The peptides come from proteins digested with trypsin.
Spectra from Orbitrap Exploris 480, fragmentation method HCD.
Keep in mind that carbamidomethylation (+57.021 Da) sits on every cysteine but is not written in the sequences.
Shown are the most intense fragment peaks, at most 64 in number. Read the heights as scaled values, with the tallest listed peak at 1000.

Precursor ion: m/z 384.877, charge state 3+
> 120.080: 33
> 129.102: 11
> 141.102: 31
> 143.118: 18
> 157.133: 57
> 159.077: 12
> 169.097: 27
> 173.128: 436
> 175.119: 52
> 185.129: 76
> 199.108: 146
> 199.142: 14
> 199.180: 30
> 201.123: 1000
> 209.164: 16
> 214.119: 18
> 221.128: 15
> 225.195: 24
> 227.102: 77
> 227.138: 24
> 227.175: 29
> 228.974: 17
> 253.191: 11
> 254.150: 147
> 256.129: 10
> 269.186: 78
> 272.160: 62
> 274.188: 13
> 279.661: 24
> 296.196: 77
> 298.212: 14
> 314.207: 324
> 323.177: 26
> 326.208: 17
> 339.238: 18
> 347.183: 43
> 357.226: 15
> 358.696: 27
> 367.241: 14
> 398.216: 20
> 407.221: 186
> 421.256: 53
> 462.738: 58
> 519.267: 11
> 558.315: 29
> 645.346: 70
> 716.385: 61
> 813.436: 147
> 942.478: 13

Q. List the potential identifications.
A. IPEPASHFVR
How sure: 0.99

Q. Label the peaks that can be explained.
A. 407.221: y7++ | 813.436: y7 | 645.346: y5 | 716.385: y6 | 462.738: y8-H2O++ | 421.256: y3 | 175.119: y1 | 347.183: y9+++ | 120.080: imm F | 558.315: y4 | 358.696: y6++ | 323.177: y5++ | 279.661: y4++ | 398.216: y7-H2O++ | 274.188: y2 | 942.478: y8 | 256.129: internal-PAS